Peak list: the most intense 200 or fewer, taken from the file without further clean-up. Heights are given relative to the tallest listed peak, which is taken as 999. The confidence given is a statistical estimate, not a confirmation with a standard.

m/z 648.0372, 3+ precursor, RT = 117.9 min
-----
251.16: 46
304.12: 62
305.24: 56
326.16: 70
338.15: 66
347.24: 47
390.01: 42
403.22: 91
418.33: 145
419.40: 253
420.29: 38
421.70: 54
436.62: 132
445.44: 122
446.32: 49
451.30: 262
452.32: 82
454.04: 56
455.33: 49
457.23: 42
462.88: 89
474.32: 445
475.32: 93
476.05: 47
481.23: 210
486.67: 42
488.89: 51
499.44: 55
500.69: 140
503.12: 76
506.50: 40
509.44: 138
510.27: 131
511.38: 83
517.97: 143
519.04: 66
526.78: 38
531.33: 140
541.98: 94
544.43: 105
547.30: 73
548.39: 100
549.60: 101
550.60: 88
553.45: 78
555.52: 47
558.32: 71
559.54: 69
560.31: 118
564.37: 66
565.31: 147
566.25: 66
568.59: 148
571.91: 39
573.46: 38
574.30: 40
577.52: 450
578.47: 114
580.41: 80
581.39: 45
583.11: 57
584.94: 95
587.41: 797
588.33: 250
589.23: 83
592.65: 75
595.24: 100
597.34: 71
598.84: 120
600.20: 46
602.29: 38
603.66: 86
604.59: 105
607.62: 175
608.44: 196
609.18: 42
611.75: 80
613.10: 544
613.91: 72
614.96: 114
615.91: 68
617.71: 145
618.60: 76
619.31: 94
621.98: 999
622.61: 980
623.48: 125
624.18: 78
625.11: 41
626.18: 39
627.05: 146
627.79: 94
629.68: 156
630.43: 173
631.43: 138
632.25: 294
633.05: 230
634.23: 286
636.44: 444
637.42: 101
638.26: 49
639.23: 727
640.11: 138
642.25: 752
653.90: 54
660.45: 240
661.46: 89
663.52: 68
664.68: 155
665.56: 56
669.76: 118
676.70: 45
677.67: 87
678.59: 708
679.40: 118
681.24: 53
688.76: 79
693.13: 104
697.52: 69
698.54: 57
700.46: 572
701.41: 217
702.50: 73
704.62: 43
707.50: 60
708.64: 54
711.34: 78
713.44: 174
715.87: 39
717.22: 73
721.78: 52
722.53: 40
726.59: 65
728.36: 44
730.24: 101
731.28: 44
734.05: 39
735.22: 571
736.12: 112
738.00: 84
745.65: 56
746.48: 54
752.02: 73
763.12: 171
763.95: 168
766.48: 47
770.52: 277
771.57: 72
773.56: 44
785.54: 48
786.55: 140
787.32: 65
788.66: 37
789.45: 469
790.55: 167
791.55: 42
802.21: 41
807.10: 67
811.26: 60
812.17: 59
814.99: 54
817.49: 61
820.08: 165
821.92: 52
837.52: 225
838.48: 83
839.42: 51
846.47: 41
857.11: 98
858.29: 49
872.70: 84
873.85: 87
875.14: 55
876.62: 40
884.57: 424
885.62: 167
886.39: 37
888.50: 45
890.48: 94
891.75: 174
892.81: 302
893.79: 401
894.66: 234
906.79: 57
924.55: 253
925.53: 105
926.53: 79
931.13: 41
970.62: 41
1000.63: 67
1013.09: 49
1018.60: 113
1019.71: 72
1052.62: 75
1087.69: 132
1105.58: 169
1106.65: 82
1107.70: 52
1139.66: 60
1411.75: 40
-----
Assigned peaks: y2 = 304.12 | y3 = 403.22 | b1 = 418.33 | y7++ = 419.40 | y8++ = 462.88 | y4 = 474.32 | y4 isotope = 475.32 | y9++ = 526.78 | b2 = 531.33 | b7-H2O++ = 544.43 | y10++ = 577.52 | y5 = 587.41 | y5 isotope = 588.33 | b8-H2O++ = 613.10 | b8++ = 621.98 | b3 = 660.45 | b3 isotope = 661.46 | b9++ = 678.59 | y6 = 700.46 | y6 isotope = 701.41 | b10++ = 735.22 | y13++ = 763.12 | b11++ = 770.52 | b4 = 789.45 | b4 isotope = 790.55 | b12++ = 820.08 | y7 = 837.52 | y7 isotope = 838.48 | b13++ = 884.57 | b5 = 890.48 | y8 = 924.55 | y8 isotope = 925.53 | b6-H2O = 1000.63 | b6 = 1018.60 | b6 isotope = 1019.71 | y9 = 1052.62 | b7 = 1105.58 | b7 isotope = 1106.65 | y12 = 1411.75
Best candidate: (tmtpro)-ILEETQSHLIAVER
Confidence in the match: very high
Modifications: a TMTpro tag on the N-terminus
Formula: C79[13C]7H145N21[15N]2O27
Calculated monoisotopic mass: 1941.0856 Da
Share of listed intensity explained: 37%
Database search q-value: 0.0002
From protein: Tetratricopeptide repeat protein 28 (TTC28, Q96AY4)
Protein positions: 2166-2179
Species: Homo sapiens
Neutral mass: 1941.090 Da

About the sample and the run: The sample analysed here came from Homo sapiens. Recorded for this sample: strain: HEK293A; material: cells; extract: streptavidin pulldown of biotinylated proteins; multiplexed conditions: Galphaq(Q209L)-TurboID, Galphaq(wild type)-TurboID, TurboID-CaaX control. The digestion used trypsin. Note that the data were acquired on Orbitrap Fusion with CID fragmentation. Fragment tolerance: 0.5 m/z.